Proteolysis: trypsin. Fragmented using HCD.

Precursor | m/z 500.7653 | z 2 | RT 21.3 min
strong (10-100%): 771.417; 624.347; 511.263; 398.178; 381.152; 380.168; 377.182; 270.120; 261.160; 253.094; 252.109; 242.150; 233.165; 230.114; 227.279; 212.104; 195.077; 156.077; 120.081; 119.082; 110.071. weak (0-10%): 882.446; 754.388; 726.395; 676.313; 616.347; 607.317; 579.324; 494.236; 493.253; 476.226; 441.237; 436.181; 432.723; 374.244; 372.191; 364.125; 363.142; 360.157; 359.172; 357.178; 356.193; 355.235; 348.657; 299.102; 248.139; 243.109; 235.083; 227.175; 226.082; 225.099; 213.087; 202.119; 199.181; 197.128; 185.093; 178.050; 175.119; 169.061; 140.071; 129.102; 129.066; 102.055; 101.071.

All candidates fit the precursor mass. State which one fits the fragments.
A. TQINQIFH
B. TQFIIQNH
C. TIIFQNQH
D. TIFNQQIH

Answer: B
A count of matched b and y ions gives 3 for A, 8 for B, 2 for C and 1 for D.

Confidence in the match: very strong, 99%
Labelled peaks: 230.114 (b2); 270.120 (y2); 511.263 (y4); 156.077 (y1); 381.152 (y3-NH3); 110.071 (H immonium); 771.417 (y6); 261.160 (int. FI); 398.178 (y3); 624.347 (y5); 380.168 (y3-H2O); 233.165 (int. FI-CO); 377.182 (b3); 120.081 (F immonium); 253.094 (y2-NH3); 242.150 (int. IQ); 252.109 (y2-H2O); 212.104 (b2-H2O); 101.071 (Q immonium); 202.119 (a2); 754.388 (y6-NH3); 494.236 (y4-NH3); 243.109 (int. QN); 882.446 (y7-NH3); 199.181 (int. II-CO); 356.193 (int. IQN); 607.317 (y5-NH3); 374.244 (int. FII); 355.235 (int. IIQ); 360.157 (b3-NH3); 493.253 (y4-H2O); 359.172 (b3-H2O); 227.175 (int. II); 213.087 (b2-NH3)